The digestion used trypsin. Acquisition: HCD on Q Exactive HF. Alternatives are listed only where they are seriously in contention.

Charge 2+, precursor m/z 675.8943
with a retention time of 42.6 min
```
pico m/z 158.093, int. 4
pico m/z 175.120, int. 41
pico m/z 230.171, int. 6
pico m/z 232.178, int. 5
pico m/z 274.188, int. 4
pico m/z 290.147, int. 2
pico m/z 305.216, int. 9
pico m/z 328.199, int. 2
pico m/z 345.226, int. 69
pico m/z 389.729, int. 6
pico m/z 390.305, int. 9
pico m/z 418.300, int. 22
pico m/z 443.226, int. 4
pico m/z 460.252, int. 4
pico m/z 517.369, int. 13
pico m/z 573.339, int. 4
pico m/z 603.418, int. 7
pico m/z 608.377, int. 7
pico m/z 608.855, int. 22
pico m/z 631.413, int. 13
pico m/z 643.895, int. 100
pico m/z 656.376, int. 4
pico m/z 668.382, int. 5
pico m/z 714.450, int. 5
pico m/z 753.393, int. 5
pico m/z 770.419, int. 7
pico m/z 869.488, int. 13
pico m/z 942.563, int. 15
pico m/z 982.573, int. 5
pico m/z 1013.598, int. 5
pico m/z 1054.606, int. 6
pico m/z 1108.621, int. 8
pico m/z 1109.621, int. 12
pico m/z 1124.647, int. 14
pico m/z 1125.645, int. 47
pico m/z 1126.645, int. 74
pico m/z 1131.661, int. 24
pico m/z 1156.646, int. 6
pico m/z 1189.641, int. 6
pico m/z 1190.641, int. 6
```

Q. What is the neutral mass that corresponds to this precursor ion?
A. 1349.774 Da, calculated as (m/z − 1.00728) × 2.

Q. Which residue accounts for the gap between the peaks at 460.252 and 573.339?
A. The difference is 113.087, which corresponds to leucine or isoleucine (L/I), residue mass 113.084.

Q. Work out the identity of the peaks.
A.
158.093,y1-NH3
175.120,y1
274.188,y2
305.216,tag ion
328.199,y3-NH3
345.226,y3
390.305,a1
418.300,b1
443.226,y4-NH3
460.252,y4
517.369,b2
573.339,y5
603.418,a3
631.413,b3
643.895,precursor-CH4SO^2+
656.376,y6-CH4SO
714.450,b4-CH4SO
770.419,y7-CH4SO
869.488,y8-CH4SO
942.563,b6-CH4SO
1013.598,b7-CH4SO

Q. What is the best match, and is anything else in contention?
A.
1) (tmtpro)-LVNM(ox)LDAVR: 99%

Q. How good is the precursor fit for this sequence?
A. Theoretical m/z = 675.8904, thus error = +5.8 ppm.

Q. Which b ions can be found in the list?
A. b1, b2 and b3.

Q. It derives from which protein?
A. Caveolae-associated protein 2 (Cavin2, Q63918), residues 65 to 73.

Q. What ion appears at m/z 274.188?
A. The signal at m/z 274.188 corresponds to y2, namely the last 2 residues (VR), charge 1+.